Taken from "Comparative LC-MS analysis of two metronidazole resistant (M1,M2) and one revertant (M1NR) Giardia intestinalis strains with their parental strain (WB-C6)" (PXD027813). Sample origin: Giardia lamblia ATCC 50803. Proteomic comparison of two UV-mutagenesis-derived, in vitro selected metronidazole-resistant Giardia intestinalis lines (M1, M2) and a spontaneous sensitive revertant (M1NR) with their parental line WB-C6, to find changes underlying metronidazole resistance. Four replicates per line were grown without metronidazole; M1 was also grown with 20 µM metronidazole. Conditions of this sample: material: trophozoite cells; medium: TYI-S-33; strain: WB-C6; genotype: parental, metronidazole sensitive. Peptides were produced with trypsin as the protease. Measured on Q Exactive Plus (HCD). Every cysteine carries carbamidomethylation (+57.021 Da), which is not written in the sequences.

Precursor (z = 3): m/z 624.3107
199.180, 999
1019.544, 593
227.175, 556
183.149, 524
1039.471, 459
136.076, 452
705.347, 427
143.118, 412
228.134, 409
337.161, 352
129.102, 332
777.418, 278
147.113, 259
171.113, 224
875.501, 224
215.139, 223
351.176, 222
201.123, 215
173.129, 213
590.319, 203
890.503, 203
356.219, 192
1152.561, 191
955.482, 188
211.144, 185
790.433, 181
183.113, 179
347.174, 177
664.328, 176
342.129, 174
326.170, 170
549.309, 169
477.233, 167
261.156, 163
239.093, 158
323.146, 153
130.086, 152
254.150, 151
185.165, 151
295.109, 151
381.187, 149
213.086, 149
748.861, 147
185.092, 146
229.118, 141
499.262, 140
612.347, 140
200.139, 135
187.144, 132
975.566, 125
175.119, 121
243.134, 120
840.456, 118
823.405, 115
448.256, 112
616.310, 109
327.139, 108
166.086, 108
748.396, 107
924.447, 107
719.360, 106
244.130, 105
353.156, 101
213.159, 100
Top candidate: LNFSPDEIDDILSHQK
Est. probability: 99%
Precursor mass error: -0.3 ppm; Explained intensity: 18%; Bonds covered: 8 of 15; Species: Giardia intestinalis; Neutral mass: 1869.910 Da
Matched peaks:
m/z 129.102: y1-H2O
m/z 130.086: y1-NH3
m/z 147.113: y1
m/z 200.139: a2
m/z 228.134: b2
m/z 499.262: y4
m/z 612.347: y5
m/z 705.347: y12^2
m/z 748.861: y13^2
m/z 840.456: y7
m/z 955.482: y8